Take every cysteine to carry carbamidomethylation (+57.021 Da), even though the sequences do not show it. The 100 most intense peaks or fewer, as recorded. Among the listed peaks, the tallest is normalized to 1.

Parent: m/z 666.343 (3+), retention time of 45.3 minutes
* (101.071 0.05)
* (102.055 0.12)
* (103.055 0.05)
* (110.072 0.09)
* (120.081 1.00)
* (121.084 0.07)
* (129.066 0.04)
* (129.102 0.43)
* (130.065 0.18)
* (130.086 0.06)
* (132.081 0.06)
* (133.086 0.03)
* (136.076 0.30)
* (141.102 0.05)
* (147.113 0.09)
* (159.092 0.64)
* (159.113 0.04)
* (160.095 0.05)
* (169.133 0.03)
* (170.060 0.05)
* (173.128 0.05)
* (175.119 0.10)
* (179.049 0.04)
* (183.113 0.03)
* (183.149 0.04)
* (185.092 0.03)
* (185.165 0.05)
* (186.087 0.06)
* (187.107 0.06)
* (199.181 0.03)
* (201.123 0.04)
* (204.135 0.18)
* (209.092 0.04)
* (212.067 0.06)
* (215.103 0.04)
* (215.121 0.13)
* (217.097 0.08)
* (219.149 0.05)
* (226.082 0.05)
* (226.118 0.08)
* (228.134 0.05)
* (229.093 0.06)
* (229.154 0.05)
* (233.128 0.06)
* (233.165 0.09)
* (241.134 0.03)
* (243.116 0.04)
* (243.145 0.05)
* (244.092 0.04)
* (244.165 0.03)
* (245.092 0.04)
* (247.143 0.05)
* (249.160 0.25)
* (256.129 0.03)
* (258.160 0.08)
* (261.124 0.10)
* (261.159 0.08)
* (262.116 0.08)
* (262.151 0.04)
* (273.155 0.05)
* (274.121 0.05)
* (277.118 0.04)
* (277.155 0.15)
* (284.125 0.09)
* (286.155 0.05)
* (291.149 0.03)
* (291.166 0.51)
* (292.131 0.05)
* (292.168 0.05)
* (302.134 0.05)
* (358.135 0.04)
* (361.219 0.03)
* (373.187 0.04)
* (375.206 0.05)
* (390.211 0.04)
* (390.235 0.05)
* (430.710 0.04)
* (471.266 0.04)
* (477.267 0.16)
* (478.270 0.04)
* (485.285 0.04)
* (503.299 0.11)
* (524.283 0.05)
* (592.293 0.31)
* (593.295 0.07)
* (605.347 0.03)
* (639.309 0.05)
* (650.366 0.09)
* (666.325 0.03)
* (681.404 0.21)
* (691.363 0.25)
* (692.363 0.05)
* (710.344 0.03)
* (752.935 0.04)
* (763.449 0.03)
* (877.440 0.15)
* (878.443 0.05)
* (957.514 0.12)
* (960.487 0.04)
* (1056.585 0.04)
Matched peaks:
| m/z | ion |
|---|---|
| 147.113 | y1 +K |
| 204.135 | y2 +G |
| 291.166 | y3 +S |
| 390.235 | y4 +V |
| 477.267 | y5 +S |
| 592.293 | y6 +D |
| 691.363 | y7 +V |
| 877.440 | y8 +W |
| 262.116 | b2 +FN |
| 390.211 | b3 +K |
| 503.299 | b4 +L |
| 650.366 | b5 +F |
| 763.449 | b6 +I |
| 129.102 | y1-H2O |
| 130.086 | y1-NH3 |
| 187.107 | y2-NH3 |
| 273.155 | y3-H2O |
| 430.710 | y8-NH3^2+ |
| 245.092 | b2-NH3 |
| 373.187 | b3-NH3 |
| 485.285 | b4-H2O |
| 243.145 | b4-H2O^2+ |
| 215.103 | internal VD |
| 226.082 | internal NE-H2O |
| 228.134 | internal IN |
| 229.093 | internal NN |
| 233.165 | internal LF-CO |
| 244.092 | internal NE |
| 258.160 | internal WV-CO |
| 261.159 | internal LF |
| 284.125 | internal VDS-H2O |
| 286.155 | internal WV |
| 302.134 | internal VDS |
| 358.135 | internal NNE |
| 102.055 | immonium E |
| 120.081 | immonium F |
| 159.092 | immonium W |
| 121.084 | immonium F isotope |
| 160.095 | immonium W isotope |
| 292.168 | y3 isotope |
| 478.270 | y5 isotope |
| 593.295 | y6 isotope |
| 692.363 | y7 isotope |
| 878.443 | y8 isotope |
Hits:
- FNKLFINNEWVDSVSGK: very high, 99%
Modified residues: none
Elemental formula: C92H137N23O27
Monoisotopic mass: 1996.0054 Da
Share of listed intensity explained: 61%
Bond coverage: 13 of 16
Precursor neutral mass: 1996.007 Da
Stretches of unproven order: F1-N2, N7-E9

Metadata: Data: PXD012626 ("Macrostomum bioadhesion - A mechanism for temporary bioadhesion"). Sample organism: Macrostomum lignano. The sample: strain: DV1. Digestion protease: trypsin. Mass spectrometer Q Exactive, fragmentation HCD.